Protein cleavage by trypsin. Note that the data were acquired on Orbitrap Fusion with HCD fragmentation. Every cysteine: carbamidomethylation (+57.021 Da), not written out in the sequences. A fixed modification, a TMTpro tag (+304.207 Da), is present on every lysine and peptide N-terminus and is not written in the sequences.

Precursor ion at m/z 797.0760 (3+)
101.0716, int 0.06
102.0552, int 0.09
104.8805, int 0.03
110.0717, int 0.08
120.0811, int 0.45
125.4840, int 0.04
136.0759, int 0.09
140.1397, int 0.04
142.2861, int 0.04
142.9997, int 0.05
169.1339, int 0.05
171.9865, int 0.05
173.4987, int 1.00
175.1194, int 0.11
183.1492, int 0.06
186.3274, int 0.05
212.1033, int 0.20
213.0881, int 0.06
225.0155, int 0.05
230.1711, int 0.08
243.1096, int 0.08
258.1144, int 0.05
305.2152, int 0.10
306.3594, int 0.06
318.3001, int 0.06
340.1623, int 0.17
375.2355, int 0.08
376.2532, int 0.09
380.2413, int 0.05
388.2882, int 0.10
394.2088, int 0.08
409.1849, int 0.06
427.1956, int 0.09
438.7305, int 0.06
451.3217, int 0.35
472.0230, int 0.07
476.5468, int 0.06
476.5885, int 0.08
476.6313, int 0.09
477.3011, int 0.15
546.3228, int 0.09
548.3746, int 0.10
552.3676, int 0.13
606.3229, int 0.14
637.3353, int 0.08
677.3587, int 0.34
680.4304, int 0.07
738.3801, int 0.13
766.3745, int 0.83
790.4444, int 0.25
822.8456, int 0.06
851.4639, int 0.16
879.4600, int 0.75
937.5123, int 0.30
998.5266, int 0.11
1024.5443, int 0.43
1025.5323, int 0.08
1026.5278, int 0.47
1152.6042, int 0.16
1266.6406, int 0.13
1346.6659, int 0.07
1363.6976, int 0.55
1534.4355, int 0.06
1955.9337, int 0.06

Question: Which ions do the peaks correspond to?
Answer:
mz,ion
175.1194,y_1
375.2355,y_3
606.3229,y_6
677.3587,y_7
790.4444,y_8
937.5123,y_9
1024.5443,y_10
1152.6042,y_11
1266.6406,y_12
1363.6976,y_13
376.2532,b_1
477.3011,b_2
637.3353,b_3
766.3745,b_4
879.4600,b_5
1026.5278,b_6
1346.6659,y_13-NH3
738.3801,a_4
851.4639,a_5
998.5266,a_6
212.1033,PN internal
243.1096,NQ internal
340.1623,PNQ internal
427.1956,PNQS internal
101.0716,imm(Q)
102.0552,imm(E)
120.0811,imm(F)
305.2152,intact tag

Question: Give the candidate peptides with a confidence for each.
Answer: {"ATCELFPNQSFLASGSSIR": 0.99}

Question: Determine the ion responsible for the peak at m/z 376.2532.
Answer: What appears at m/z 376.2532 is b_1, namely the first residue (A), charge 1+.

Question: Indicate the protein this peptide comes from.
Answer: Septin-10 (Septin10, Q8C650), residues 398 to 416.

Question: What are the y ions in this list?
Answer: y1, y3, y6, y7, y8, y9, y10, y11, y12 and y13.

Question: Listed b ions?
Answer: b1, b2, b3, b4, b5 and b6.